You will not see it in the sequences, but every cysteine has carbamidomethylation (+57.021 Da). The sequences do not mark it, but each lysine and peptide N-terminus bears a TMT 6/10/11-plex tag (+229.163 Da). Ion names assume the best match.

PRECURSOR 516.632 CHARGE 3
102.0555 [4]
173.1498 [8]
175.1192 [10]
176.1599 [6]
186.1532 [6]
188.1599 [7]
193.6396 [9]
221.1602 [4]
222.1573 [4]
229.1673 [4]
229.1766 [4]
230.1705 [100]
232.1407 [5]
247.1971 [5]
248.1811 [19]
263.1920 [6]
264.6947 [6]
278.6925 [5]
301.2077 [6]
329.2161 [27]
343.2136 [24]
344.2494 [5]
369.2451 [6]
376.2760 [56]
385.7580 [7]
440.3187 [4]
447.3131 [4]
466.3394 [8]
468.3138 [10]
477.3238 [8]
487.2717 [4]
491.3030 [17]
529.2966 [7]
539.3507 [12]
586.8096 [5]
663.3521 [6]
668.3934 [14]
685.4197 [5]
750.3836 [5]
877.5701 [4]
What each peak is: {"102.0555": "Imm-E", "193.6396": "b1++", "230.1705": "tag ion", "278.6925": "b3++", "343.2136": "b4++", "376.2760": "y1+", "468.3138": "b2-NH3+", "491.3030": "y2+", "529.2966": "b8++", "539.3507": "b3-NH3+", "586.8096": "b9++", "663.3521": "y4+", "668.3934": "b4-NH3+", "685.4197": "b4+", "750.3836": "y5+"}
Peptide matches:
1. RVAELSGDDK 99%
Calculated mass: 1546.8721 Da; Intensity explained: 61%; Bond coverage: 7 of 9; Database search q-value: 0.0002; Observed mass: 1546.874 Da; Residues whose order the peaks leave open: V2-A3, G7-D8

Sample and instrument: The origin of the sample is Emiliania huxleyi. Cleavage enzyme: trypsin. Mass spectrometer: Q Exactive HF. Fragmentation method: HCD.